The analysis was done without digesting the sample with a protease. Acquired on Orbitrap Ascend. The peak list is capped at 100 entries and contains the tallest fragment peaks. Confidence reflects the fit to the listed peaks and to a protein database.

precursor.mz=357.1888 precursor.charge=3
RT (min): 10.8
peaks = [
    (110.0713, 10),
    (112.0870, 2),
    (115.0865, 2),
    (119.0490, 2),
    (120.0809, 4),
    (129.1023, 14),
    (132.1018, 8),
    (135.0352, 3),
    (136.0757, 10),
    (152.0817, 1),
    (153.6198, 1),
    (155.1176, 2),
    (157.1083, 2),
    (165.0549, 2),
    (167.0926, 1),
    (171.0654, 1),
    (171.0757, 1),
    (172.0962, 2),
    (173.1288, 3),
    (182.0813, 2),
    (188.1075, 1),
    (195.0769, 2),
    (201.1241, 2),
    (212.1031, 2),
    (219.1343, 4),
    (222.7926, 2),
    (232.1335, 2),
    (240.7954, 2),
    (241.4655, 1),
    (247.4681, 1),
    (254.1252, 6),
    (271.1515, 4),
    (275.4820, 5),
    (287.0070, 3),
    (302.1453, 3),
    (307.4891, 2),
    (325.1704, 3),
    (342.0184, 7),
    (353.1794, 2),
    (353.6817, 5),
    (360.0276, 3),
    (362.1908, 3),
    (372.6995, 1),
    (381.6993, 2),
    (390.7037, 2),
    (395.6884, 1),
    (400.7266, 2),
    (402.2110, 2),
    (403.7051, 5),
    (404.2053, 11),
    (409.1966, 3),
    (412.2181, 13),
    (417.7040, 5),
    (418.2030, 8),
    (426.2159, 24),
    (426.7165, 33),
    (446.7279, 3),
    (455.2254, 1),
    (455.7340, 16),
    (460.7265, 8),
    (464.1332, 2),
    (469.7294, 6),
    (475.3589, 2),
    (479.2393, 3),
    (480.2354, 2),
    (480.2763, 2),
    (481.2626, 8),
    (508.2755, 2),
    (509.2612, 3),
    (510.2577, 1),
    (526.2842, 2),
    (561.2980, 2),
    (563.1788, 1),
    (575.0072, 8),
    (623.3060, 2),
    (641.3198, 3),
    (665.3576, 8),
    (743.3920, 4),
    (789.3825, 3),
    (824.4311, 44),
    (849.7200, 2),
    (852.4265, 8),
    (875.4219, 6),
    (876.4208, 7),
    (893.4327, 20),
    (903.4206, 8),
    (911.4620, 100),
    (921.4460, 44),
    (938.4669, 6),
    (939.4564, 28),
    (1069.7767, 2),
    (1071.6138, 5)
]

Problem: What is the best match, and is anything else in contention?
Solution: NRTHRGESL [confident, 98%]

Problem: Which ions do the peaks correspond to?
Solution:
| m/z | ion |
|---|---|
| 132.1018 | y1+ |
| 219.1343 | y2+ |
| 561.2980 | y5+ |
| 271.1515 | b2+ |
| 509.2612 | b4+ |
| 665.3576 | b5+ |
| 426.2159 | b7++ |
| 938.4669 | b8+ |
| 469.7294 | b8++ |
| 201.1241 | y2-H2O+ |
| 254.1252 | b2-NH3+ |
| 353.1794 | b6-NH3++ |
| 417.7040 | b7-NH3++ |
| 460.7265 | b8-H2O++ |
| 481.2626 | a4+ |
| 480.2354 | internal HRGE |
| 110.0713 | imm(H) |
| 112.0870 | imm(R-NH3) |

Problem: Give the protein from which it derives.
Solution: Glutamate receptor ionotropic, NMDA 2D (GRIN2D, O15399), residues 352 to 360.